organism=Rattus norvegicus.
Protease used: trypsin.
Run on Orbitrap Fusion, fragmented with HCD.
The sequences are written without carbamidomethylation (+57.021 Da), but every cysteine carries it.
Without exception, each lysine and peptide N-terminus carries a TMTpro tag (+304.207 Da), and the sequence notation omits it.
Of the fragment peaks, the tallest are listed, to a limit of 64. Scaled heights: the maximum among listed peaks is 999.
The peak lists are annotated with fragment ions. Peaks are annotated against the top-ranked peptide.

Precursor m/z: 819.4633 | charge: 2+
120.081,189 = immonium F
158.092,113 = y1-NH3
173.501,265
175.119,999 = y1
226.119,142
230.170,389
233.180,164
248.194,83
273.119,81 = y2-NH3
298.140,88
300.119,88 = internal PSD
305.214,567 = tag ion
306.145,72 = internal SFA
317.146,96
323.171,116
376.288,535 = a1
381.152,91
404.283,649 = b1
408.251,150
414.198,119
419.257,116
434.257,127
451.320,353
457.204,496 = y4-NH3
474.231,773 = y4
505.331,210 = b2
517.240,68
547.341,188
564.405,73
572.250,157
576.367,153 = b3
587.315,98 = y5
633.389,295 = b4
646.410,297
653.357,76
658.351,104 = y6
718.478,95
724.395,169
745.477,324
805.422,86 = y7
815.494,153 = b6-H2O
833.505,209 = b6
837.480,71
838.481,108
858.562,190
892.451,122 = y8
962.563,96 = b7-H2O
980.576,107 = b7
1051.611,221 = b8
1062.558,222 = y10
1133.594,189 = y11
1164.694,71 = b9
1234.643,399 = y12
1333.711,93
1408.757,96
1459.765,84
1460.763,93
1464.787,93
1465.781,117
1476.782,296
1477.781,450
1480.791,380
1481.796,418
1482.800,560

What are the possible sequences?
VTAGISFAIPSDR (secure)